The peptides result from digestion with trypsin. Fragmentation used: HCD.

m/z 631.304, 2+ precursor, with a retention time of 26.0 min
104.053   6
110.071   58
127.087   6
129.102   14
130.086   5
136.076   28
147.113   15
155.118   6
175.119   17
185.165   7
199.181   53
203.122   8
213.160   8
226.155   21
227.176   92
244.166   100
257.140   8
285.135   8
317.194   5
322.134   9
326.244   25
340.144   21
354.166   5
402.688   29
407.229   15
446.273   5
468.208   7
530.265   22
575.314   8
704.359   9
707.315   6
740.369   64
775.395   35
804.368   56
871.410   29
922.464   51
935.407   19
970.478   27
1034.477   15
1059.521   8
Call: AMHFAEELTGR - firm
Modified residues: none
Formula: C54H84N16O17S
Calculated monoisotopic mass: 1260.5921 Da
Share of listed intensity explained: 27%
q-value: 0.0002
Order taken from the database: A1-M2, L8-G10
Explained peaks:
| m/z | ion |
|---|---|
| 104.053 | immonium M |
| 110.071 | immonium H |
| 175.119 | y1 |
| 322.134 | b3-H2O |
| 340.144 | b3 |
| 446.273 | y4 |
| 530.265 | y9++ |
| 575.314 | y5 |
| 704.359 | y6 |
| 775.395 | y7 |
| 922.464 | y8 |
| 1059.521 | y9 |